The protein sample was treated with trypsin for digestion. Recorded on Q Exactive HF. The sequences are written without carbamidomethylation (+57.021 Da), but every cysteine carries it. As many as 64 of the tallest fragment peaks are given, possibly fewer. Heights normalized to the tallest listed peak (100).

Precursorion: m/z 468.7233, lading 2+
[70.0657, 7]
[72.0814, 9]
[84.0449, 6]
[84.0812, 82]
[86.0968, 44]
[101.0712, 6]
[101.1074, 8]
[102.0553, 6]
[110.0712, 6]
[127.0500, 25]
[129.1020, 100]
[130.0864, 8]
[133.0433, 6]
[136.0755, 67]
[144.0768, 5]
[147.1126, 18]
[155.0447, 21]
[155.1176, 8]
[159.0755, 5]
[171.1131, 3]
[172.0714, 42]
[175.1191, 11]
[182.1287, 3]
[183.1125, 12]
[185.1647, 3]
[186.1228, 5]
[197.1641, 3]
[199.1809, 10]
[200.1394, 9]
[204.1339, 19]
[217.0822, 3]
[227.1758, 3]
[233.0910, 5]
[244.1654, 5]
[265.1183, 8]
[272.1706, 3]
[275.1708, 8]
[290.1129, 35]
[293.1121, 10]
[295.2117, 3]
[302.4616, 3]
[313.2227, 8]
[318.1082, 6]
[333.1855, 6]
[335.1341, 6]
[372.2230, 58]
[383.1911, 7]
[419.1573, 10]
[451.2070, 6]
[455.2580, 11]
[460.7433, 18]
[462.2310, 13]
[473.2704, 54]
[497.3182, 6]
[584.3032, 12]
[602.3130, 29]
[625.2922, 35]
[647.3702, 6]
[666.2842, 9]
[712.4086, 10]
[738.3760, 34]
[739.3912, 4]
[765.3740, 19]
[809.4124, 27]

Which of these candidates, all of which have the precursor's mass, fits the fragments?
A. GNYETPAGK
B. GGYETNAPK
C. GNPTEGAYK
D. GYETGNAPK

Final answer: A, GNYETPAGK.

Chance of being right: 0.99
Fragment assignments: 147.1126 (y1 +K), 204.1339 (y2 +G), 275.1708 (y3 +A), 372.2230 (y4 +P), 473.2704 (y5 +T), 602.3130 (y6 +E), 765.3740 (y7 +Y), 383.1911 (y7^2), 172.0714 (b2 +GN), 335.1341 (b3 +Y), 129.1020 (y1-18), 130.0864 (y1-17), 186.1228 (y2-18), 455.2580 (y5-18), 584.3032 (y6-18), 155.0447 (b2-17), 318.1082 (b3-17), 144.0768 (a2), 70.0657 (imm. P), 84.0449 (imm. E-18), 84.0812 (imm. K-17), 101.1074 (imm. K), 102.0553 (imm. E), 136.0755 (imm. Y)
Probably mixed in: KAIYEASR, 2+, precursor 469.26. Ions: 175.1191 (y1), 200.1394 (b2), 313.2227 (b3), 333.1855 (y3), 462.2310 (y4), 625.2922 (y5), 738.3760 (y6), 809.4124 (y7)